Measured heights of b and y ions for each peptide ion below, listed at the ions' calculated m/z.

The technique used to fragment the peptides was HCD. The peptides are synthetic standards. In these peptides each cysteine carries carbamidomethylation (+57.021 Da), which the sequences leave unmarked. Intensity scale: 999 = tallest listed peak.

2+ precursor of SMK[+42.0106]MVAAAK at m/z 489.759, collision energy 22
147.1128 70 y_1
218.1499 60 y_2
219.0798 280 b_2
289.1870 90 y_3
360.2242 140 y_4
380.7229 599 y_7^2
389.1853 350 b_3
446.2432 240 y_8^2
459.2926 180 y_5
520.2258 70 b_4
590.3331 609 y_6
619.2942 40 b_5
690.3314 30 b_6
760.4386 999 y_7
832.4056 30 b_8

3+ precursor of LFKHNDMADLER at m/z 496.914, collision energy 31
175.1190 290 y_1
209.1264 20 y_3^2
261.1598 70 b_2
304.1616 120 y_2
320.6819 20 b_5^2
378.1954 420 b_6^2
417.2456 649 y_3
443.7156 60 b_7^2
479.2342 20 b_8^2
532.2725 749 y_4
536.7477 70 b_9^2
550.7431 909 y_9^2
603.3097 999 y_5
614.7906 400 y_10^2
640.3566 10 b_5
688.3248 400 y_11^2
734.3502 430 y_6
755.3835 120 b_6
849.3771 200 y_7
886.4240 10 b_7
963.4200 440 y_8
1100.4789 170 y_9

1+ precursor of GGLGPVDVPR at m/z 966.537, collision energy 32
175.1190 140 y_1
272.1717 340 y_2
285.1557 20 b_4
371.2401 999 y_3
481.2769 60 b_6
486.2671 50 y_4
585.3355 10 y_5
596.3038 70 b_7
682.3882 40 y_6
695.3723 140 b_8
739.4097 40 y_7
852.4938 40 y_8